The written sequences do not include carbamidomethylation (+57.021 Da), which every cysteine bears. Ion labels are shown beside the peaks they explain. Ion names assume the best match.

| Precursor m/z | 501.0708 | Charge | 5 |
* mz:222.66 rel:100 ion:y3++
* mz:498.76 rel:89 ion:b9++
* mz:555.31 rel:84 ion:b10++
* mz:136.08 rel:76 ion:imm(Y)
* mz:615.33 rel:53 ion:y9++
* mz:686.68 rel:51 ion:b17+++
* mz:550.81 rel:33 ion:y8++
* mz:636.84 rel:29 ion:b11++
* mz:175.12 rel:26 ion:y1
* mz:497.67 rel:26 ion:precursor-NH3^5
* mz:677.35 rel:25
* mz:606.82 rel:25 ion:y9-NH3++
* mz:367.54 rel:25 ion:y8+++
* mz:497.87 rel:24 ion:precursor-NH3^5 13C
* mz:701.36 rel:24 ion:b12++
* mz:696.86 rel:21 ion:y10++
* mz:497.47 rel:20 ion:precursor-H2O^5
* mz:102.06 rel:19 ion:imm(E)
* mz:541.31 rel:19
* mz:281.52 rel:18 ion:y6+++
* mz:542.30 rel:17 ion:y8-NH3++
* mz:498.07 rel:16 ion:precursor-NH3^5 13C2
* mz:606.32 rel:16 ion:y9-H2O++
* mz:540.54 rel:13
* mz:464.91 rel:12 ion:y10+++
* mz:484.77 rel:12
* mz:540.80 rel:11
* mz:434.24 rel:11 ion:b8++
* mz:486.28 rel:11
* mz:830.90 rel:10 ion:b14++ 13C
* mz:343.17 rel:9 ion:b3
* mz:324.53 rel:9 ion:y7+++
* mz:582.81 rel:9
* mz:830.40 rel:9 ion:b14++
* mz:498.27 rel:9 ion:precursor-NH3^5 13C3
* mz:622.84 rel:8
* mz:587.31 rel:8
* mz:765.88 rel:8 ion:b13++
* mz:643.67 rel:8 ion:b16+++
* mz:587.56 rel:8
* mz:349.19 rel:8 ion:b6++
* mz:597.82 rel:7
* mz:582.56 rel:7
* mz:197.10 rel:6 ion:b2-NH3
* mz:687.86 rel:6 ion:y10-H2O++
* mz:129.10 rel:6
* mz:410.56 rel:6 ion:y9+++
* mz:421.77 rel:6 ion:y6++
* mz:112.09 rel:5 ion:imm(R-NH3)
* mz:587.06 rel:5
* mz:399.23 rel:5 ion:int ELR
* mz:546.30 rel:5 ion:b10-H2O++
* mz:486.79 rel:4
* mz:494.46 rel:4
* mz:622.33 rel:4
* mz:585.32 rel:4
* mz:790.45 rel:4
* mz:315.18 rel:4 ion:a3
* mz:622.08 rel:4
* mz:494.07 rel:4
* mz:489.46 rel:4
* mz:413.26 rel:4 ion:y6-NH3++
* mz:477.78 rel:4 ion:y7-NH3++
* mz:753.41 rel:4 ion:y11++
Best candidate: GREPTRVAELYEEELRELRR (0.99)
Modified residues: none | Error: +1.2 ppm

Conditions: In terms of species, the sample is from Homo sapiens. Digestion was done with trypsin. Fragmentation used: HCD.